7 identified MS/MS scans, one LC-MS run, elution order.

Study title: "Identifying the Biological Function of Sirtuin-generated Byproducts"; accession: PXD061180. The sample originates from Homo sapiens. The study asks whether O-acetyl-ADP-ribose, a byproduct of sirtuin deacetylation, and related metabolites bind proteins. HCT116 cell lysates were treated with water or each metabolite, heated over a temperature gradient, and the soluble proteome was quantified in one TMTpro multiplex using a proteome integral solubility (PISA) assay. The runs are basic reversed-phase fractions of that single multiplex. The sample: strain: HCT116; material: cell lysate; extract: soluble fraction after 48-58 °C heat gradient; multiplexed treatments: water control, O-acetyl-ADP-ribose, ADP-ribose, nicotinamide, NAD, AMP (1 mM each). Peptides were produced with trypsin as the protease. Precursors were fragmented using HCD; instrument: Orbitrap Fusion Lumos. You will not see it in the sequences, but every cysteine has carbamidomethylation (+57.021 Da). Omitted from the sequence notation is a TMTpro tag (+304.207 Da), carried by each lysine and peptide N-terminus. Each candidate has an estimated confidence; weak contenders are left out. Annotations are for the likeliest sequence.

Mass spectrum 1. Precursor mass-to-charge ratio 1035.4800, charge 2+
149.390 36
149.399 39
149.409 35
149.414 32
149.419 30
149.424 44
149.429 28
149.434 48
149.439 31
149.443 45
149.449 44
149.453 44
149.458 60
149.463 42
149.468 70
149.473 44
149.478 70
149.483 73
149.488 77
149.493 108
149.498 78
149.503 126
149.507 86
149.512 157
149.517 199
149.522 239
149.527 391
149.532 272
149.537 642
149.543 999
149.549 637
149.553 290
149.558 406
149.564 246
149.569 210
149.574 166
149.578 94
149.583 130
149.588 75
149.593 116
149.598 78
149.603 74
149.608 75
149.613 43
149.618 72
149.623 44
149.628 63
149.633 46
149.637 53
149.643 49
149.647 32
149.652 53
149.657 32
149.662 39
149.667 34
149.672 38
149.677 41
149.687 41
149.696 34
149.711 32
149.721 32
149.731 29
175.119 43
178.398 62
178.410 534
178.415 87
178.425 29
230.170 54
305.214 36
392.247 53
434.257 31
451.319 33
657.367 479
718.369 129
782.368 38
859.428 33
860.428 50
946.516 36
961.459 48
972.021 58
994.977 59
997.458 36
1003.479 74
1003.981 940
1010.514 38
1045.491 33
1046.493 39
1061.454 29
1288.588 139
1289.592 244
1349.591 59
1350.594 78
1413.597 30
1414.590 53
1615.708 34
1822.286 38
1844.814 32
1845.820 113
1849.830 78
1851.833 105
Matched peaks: 175.119 is y1+, 657.367 is y7+, 859.428 is y9+, 1045.491 is y11+, 1288.588 is y13+, 392.247 is b1+, 782.368 is b4+, 1413.597 is b10+, 718.369 is b4-CH4SO+, 1349.591 is b10-CH4SO+, 1003.479 is precursor-CH4SO++, 305.214 is whole tag, 1046.493 is y11+ 13C, 1350.594 is b10-CH4SO+ 13C
Proposed sequence: SM(+15.99)QDGWGESDGPVTGAR
Probability: 90%

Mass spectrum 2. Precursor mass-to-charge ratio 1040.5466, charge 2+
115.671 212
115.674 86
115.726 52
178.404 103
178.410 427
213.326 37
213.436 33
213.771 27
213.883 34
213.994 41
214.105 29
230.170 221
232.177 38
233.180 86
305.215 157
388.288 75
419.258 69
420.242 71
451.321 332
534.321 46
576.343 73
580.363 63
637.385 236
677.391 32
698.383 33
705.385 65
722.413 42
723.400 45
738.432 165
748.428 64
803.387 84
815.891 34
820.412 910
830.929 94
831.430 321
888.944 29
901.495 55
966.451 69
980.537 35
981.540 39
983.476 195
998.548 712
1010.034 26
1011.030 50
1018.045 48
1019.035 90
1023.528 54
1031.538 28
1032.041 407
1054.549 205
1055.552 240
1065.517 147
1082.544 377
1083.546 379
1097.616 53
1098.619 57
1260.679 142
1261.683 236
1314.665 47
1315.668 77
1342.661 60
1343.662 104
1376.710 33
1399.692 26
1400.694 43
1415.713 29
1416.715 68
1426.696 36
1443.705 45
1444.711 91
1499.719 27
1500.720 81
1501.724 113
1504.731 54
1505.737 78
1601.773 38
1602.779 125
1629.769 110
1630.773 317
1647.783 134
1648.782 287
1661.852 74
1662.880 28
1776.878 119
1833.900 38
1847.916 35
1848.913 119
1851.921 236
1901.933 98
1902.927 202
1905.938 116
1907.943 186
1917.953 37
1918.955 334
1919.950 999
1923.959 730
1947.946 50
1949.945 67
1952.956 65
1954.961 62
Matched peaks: 451.321 is y1+, 580.363 is y2+, 637.385 is y3+, 738.432 is y4+, 901.495 is y5+, 998.548 is y6+, 1097.616 is y7+, 1260.679 is y8+, 830.929 is y11++, 420.242 is b1+, 576.343 is b2+, 705.385 is b3+, 820.412 is b4+, 983.476 is b5+, 1082.544 is b6+, 1342.661 is b8+, 1443.705 is b9+, 1500.720 is b10+, 1629.769 is b11+, 980.537 is y6-H2O+, 803.387 is b4-NH3+, 966.451 is b5-NH3+, 1065.517 is b6-NH3+, 677.391 is a3+, 1054.549 is a6+, 1314.665 is a8+, 1415.713 is a9+, 1601.773 is a11+, 1031.538 is precursor-H2O++, 1032.041 is precursor-NH3++, 305.215 is whole tag, 981.540 is y6-H2O+ 13C, 1055.552 is a6+ 13C, 1083.546 is b6+ 13C, 1098.619 is y7+ 13C, 1501.724 is b10+ 13C
Proposed sequence: DREDYVPYTGEK
Probability: 99%

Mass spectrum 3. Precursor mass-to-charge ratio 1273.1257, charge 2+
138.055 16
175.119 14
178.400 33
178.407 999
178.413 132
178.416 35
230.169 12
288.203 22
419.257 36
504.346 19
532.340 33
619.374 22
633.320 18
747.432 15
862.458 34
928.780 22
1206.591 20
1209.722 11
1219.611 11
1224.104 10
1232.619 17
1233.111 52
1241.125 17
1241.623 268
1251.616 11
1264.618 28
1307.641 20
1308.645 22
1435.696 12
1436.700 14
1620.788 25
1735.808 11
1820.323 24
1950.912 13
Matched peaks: 175.119 is y1+, 288.203 is y2+, 633.320 is y5+, 1206.591 is y11+, 1307.641 is y12+, 1435.696 is y13+, 419.257 is b1+, 532.340 is b2+, 619.374 is b3+, 747.432 is b4+, 862.458 is b5+, 504.346 is a2+, 1241.125 is precursor-CH4SO++, 1264.618 is precursor-NH3++, 1308.645 is y12+ 13C, 1436.700 is y13+ 13C
Proposed sequence: NISQDM(+15.99)TQTSGTNLTSEELR
Probability: 90%

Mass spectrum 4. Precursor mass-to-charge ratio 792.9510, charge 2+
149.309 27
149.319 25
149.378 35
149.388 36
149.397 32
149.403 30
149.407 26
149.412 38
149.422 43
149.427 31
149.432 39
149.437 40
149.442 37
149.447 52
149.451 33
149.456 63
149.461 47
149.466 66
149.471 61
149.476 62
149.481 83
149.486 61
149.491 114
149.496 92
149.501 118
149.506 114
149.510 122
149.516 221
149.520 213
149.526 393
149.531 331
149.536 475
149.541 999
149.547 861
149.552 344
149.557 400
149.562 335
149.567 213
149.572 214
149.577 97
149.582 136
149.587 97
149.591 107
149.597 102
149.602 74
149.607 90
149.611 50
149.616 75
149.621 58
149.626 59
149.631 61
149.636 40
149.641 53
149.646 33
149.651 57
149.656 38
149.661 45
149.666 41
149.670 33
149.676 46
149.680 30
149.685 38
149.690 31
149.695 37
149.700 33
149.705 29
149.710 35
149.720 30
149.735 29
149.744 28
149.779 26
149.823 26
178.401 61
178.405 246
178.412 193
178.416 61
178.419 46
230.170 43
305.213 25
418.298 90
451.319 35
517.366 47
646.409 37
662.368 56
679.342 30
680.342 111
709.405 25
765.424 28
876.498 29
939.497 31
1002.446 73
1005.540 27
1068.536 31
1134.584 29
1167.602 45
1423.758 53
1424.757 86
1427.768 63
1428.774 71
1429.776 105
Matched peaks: 451.319 is y1+, 709.405 is y3+, 939.497 is y5+, 1068.536 is y6+, 1167.602 is y7+, 418.298 is b1+, 517.366 is b2+, 646.409 is b3+, 876.498 is b5+, 1005.540 is b6+, 1134.584 is b7+, 305.213 is whole tag
Proposed sequence: LVETEEEK
Probability: 90%

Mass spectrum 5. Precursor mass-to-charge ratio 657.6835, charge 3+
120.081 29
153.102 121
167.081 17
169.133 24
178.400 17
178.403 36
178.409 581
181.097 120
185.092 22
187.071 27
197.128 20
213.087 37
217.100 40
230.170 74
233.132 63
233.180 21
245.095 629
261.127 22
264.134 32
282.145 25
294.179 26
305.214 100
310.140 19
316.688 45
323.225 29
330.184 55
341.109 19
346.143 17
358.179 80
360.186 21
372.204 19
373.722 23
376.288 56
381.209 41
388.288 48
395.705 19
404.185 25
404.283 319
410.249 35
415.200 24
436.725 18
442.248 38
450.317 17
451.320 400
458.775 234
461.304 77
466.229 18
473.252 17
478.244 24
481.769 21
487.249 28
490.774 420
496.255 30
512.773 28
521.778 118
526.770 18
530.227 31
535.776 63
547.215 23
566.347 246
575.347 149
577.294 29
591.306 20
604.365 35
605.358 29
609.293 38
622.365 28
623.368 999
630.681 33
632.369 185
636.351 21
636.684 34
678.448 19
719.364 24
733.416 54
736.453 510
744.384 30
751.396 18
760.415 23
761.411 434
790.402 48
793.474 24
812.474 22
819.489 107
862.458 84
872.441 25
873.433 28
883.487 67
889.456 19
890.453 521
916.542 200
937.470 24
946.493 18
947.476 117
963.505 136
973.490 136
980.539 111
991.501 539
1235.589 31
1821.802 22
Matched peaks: 451.320 is y1+, 566.347 is y2+, 623.368 is y3+, 736.453 is y4+, 883.487 is y5+, 442.248 is y5++, 980.539 is y6+, 490.774 is y6++, 404.283 is b1+, 461.304 is b2+, 575.347 is b3+, 632.369 is b4+, 761.411 is b5+, 890.453 is b6+, 991.501 is b7+, 1235.589 is b9+, 605.358 is y3-H2O+, 819.489 is y5-CH4SO+, 410.249 is y5-CH4SO++, 916.542 is y6-CH4SO+, 963.505 is y6-NH3+, 458.775 is y6-CH4SO++, 481.769 is y6-H2O++, 744.384 is b5-NH3+, 872.441 is b6-H2O+, 873.433 is b6-NH3+, 973.490 is b7-H2O+, 376.288 is a1+, 733.416 is a5+, 862.458 is a6+, 636.351 is precursor-CH4SO+++, 187.071 is internal-GE, 217.100 is internal-PM(+15.99)-CO, 233.132 is internal-M(+15.99)I-CO, 245.095 is internal-PM(+15.99), 261.127 is internal-M(+15.99)I, 346.143 is internal-TPM(+15.99), 358.179 is internal-PM(+15.99)I, 415.200 is internal-PM(+15.99)IG, 530.227 is internal-PM(+15.99)IGD, 305.214 is whole tag, 636.684 is precursor-CH4SO+++ 13C
Proposed sequence: VGNGEETPM(+15.99)IGDK
Probability: 99%

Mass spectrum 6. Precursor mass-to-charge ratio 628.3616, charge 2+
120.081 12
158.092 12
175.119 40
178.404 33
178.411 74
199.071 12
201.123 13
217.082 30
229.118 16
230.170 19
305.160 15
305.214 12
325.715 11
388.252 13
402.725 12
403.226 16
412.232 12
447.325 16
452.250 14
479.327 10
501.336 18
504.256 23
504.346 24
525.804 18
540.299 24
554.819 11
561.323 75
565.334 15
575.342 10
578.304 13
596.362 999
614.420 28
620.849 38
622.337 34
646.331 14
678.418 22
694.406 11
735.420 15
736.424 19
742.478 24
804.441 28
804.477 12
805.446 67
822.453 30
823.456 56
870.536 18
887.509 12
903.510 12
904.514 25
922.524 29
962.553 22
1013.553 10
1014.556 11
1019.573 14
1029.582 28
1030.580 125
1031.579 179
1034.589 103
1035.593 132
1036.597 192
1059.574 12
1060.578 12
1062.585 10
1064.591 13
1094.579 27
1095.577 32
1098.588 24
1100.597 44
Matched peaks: 175.119 is y1+, 578.304 is y4+, 804.477 is y6+, 452.250 is b1+, 565.334 is b2+, 678.418 is b3+, 158.092 is y1-NH3+, 305.160 is y2-NH3+, 501.336 is b2-CH4SO+, 614.420 is b3-CH4SO+, 742.478 is b4-CH4SO+, 870.536 is b5-CH4SO+, 596.362 is precursor-CH4SO++, 120.081 is Imm-F, 305.214 is whole tag
Proposed sequence: M(+15.99)LIQQFR
Probability: 90%

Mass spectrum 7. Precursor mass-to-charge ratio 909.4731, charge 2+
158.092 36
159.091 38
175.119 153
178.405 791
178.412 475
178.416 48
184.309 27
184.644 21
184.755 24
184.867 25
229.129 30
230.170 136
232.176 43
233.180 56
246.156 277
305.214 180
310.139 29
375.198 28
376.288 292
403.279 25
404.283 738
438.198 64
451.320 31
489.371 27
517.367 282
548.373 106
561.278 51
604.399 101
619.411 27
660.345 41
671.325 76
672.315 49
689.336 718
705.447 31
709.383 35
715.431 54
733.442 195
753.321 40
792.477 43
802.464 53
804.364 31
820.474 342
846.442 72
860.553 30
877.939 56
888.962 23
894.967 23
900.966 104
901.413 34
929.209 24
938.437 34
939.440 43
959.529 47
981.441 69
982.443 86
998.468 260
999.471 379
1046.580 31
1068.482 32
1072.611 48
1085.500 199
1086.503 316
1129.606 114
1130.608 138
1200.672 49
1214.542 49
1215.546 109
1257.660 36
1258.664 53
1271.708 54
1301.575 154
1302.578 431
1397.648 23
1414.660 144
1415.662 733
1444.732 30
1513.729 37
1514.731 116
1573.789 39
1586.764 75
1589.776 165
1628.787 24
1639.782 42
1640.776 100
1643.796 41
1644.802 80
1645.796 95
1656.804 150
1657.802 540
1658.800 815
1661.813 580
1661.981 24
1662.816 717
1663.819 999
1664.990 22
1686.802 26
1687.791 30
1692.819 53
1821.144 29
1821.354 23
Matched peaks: 175.119 is y1+, 246.156 is y2+, 375.198 is y3+, 561.278 is y4+, 689.336 is y5+, 804.364 is y6+, 901.413 is y7+, 998.468 is y8+, 1085.500 is y9+, 1214.542 is y10+, 1301.575 is y11+, 1414.660 is y12+, 404.283 is b1+, 517.367 is b2+, 604.399 is b3+, 733.442 is b4+, 820.474 is b5+, 1129.606 is b8+, 1257.660 is b9+, 158.092 is y1-NH3+, 229.129 is y2-NH3+, 671.325 is y5-H2O+, 672.315 is y5-NH3+, 981.441 is y8-NH3+, 1068.482 is y9-NH3+, 715.431 is b4-H2O+, 802.464 is b5-H2O+, 376.288 is a1+, 489.371 is a2+, 705.447 is a4+, 792.477 is a5+, 310.139 is internal-PPD, 438.198 is internal-PPDQ, 753.321 is internal-PPDQWE, 159.091 is Imm-W, 305.214 is whole tag, 1130.608 is b8+ 13C, 1258.664 is b9+ 13C
Proposed sequence: VISESPPDQWEAR
Probability: 99%